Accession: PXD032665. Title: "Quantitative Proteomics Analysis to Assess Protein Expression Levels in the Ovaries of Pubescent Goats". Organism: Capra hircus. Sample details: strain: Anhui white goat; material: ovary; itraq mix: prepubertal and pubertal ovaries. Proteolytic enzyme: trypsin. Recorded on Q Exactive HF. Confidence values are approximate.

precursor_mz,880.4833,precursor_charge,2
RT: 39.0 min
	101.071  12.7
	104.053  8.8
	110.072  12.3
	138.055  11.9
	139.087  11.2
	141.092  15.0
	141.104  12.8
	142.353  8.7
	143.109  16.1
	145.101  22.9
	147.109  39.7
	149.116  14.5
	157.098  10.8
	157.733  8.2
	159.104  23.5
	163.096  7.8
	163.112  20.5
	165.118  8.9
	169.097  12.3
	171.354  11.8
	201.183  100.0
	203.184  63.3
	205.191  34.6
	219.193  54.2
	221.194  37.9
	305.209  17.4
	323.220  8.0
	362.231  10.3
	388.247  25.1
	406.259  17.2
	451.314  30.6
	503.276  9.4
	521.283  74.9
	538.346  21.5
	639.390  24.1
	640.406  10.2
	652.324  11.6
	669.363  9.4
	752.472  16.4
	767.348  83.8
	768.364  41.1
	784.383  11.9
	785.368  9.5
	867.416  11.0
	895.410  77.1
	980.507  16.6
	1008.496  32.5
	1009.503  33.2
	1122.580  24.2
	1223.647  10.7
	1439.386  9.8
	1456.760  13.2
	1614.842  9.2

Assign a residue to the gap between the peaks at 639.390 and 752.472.
A difference of 113.082 is observed; it matches leucine or isoleucine (L/I), residue mass 113.084.

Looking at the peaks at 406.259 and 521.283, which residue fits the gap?
A gap of 115.024 fits aspartate (D), residue mass 115.027.

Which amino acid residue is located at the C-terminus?
Lysine, symbol K.

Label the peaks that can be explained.
101.071 → Q immonium
104.053 → M immonium
305.209 → whole tag
406.259 → b1
451.314 → y1
503.276 → b2-H2O
521.283 → b2
538.346 → y2
639.390 → y3
652.324 → b3
752.472 → y4
767.348 → b4
867.416 → a5
895.410 → b5
1008.496 → b6
1009.503 → b6 13C

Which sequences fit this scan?
(+304.21)-TDMDQIITSK(+304.21)
Estimated confidence: confident, 99%

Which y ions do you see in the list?
y1, y2, y3 and y4.

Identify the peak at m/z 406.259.
m/z 406.259, ion b1, the first residue (T), charge 1+.

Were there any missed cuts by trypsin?
None were missed.